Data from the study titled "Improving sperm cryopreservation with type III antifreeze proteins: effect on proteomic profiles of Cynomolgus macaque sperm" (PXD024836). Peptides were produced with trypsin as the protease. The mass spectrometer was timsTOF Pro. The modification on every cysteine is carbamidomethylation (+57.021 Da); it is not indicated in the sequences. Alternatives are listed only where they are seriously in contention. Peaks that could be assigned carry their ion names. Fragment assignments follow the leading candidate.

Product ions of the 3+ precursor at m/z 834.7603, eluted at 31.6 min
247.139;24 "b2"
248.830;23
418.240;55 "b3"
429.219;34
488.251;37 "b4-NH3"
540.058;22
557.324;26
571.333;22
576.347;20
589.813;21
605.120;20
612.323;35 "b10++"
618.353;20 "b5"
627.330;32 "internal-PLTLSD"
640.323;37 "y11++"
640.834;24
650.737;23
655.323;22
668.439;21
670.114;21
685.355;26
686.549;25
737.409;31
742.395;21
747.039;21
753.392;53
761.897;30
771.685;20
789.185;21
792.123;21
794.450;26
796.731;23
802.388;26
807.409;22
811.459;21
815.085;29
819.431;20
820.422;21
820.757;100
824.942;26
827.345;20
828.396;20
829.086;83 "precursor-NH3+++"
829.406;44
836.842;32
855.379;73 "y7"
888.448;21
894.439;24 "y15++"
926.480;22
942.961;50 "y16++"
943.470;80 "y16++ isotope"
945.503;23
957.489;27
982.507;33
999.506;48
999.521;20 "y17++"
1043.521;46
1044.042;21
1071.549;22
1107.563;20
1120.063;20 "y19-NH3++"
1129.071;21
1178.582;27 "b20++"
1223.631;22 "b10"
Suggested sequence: VFK(carb)SLPHENKPLTLSDYQTNK
Estimated probability: 40%
Not ruled out: another sequence or form (60%)
Observed mass: 2501.259 Da